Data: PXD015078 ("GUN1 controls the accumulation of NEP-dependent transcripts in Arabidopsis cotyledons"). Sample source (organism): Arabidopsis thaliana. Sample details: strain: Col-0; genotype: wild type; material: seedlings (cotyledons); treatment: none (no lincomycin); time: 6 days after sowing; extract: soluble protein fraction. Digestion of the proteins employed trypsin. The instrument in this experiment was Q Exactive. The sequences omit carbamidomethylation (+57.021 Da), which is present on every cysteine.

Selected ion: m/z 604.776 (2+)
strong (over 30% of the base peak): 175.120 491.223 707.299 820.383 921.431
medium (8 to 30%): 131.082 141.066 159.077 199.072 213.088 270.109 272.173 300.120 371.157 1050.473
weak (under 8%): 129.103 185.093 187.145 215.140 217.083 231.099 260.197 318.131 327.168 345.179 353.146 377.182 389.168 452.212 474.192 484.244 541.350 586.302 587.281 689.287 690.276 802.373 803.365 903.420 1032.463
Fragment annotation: 131.082 (a2+); 141.066 (b2-H2O+); 159.077 (b2+); 175.120 (y1+); 187.145 (int. TL-CO); 199.072 (int. SE-H2O); 213.088 (int. ET-H2O); 215.140 (int. TL); 217.083 (int. SE); 231.099 (int. ET); 270.109 (b3-H2O+); 300.120 (int. SET-H2O); 318.131 (int. SET); 371.157 (b4-H2O+); 377.182 (y3+); 389.168 (b4+); 452.212 (y8-H2O++); 474.192 (y4-NH3+); 484.244 (b5-H2O+); 491.223 (y4+); 689.287 (y6-H2O+); 690.276 (y6-NH3+); 707.299 (y6+); 802.373 (y7-H2O+); 820.383 (y7+); 903.420 (y8-H2O+); 921.431 (y8+); 1032.463 (y9-H2O+); 1050.473 (y9+)
First choice: ASETLTDNSDR (99%)
Modified residues: none
Elemental formula: C46H77N15O23
Theoretical neutral mass: 1207.5317 Da
Intensity explained: 87%
Cleavages seen: 7 of 10
Precursor neutral mass: 1207.537 Da
Order not fixed by the main ion series: A1-S2, T6-D7, S9-D10